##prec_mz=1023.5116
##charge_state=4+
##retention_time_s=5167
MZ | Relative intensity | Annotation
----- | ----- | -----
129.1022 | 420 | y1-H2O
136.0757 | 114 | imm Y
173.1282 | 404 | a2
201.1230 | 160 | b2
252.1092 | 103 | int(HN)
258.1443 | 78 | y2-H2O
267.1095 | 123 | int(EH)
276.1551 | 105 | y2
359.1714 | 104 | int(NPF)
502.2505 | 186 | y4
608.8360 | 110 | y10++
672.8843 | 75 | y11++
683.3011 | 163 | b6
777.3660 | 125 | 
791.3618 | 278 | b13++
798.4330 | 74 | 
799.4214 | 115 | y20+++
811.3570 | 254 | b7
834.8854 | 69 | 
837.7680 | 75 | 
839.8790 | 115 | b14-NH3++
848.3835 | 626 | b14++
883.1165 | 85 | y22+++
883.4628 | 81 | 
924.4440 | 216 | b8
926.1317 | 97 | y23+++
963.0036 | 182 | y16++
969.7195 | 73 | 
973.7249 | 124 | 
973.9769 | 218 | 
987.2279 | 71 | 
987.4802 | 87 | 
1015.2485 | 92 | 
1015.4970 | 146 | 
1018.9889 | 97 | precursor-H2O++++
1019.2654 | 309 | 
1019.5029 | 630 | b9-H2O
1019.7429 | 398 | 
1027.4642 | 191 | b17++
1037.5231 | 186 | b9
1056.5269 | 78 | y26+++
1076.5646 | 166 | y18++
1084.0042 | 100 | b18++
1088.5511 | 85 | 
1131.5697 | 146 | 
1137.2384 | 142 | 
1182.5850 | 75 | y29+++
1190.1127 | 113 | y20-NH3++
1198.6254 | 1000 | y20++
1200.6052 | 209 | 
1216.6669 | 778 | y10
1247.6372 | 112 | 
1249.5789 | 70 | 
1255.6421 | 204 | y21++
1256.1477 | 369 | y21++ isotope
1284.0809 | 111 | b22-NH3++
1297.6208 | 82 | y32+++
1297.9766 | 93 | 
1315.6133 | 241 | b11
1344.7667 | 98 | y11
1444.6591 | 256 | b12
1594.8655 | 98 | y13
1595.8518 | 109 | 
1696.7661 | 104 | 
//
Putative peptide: SLTDEHQLLYDEHNPFNIC(cam)GISYKPIYRGKPEEK
Certainty: probable, 90%
PTMs: carbamidomethylation on C19
Molecular formula: C183H276N48O57S
Calculated monoisotopic mass: 4089.9895 Da
Precursor mass error: +6.8 ppm
Cleavages seen: 18 of 33
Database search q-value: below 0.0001
Protein: Coatomer subunit alpha (LOC113495443, A0A7E5VNQ1)
Species: Trichoplusia ni
Residues whose order the peaks leave open: S1-L2, T3-E5, Y10-D11, P15-F16, C19-I21, S22-Y23, P25-K30, P31-E32, E33-K34

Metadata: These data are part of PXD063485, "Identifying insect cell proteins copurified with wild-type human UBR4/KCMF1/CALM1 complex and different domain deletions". Organism: Trichoplusia ni. Protein digestion was performed with trypsin. The instrument was Orbitrap Exploris 480, and the fragmentation method was HCD.